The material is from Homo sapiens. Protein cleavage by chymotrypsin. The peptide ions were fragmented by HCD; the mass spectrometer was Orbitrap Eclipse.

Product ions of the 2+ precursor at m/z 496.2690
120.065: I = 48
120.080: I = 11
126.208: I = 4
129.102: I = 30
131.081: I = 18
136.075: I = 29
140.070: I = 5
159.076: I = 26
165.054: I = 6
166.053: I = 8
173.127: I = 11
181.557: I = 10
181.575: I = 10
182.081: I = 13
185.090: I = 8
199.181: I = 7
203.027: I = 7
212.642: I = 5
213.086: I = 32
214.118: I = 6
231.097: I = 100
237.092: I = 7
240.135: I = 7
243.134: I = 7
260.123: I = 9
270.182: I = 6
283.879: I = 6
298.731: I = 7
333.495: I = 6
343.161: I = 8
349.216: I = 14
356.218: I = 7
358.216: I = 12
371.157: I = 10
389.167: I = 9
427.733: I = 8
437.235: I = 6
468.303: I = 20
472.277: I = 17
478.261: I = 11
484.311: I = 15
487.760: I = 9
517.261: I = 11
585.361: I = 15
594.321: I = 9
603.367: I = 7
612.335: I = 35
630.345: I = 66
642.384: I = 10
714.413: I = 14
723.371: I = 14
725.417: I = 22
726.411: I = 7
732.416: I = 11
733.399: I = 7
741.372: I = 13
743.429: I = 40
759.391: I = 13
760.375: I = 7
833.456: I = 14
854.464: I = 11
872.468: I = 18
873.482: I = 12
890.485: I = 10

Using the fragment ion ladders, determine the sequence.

Taking the precursor at m/z 496.2690 with its charge of 2+, we get a neutral mass of 990.523 Da.

y series, C-terminal residue first, counted from water plus a proton (19.018):
y1 120.065: +101.047 = T
y 603.367: +483.302 = a gap of unknown composition
y 732.416: +129.049 = E
y 833.456: +101.040 = T
y 890.485: +57.029 = G
Gap between the last y ion and the whole peptide (MH+): 101.05 = T

b ions in order from the N-terminus, measured from a proton (1.007):
b2 159.076: +158.069 = maybe A + S, or G + T; order not shown
b3 260.123: +101.047 = T
b4 389.167: +129.044 = E
b5 517.261: +128.094 = K
b6 630.345: +113.084 = L/I
b7 743.429: +113.084 = L/I
b8 872.468: +129.039 = E
Difference between MH+ less water and the last b ion: 101.05 = T

Calculated mass 990.523 Da; matched peptide TGTEKLIET. The steps do not tell L from I, so the letters chosen there are not shown by the ladders.

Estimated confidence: very high, 99%
Interpreted peaks:
y(2)-H2O 231.097
b(6) 630.345
y(1) 120.065
b(7) 743.429
b(6)-H2O 612.335
b(2) 159.076
b(7)-H2O 725.417
b(8) 872.468
a(2) 131.081
int(TEKL) 472.277
int(EKLI) 484.311
y(5)-H2O 585.361
y(7) 833.456
y(6)-H2O 714.413
b(8)-H2O 854.464
b(5) 517.261
y(6) 732.416
b(4)-H2O 371.157
y(8) 890.485
b(4) 389.167
parent-NH3 2+ 487.760
b(3) 260.123
b(8)-H2O 2+ 427.733
b(7)-NH3 726.411
int(LIE) 356.218
int(IE) 243.134
y(5) 603.367
y(8)-NH3 2+ 437.235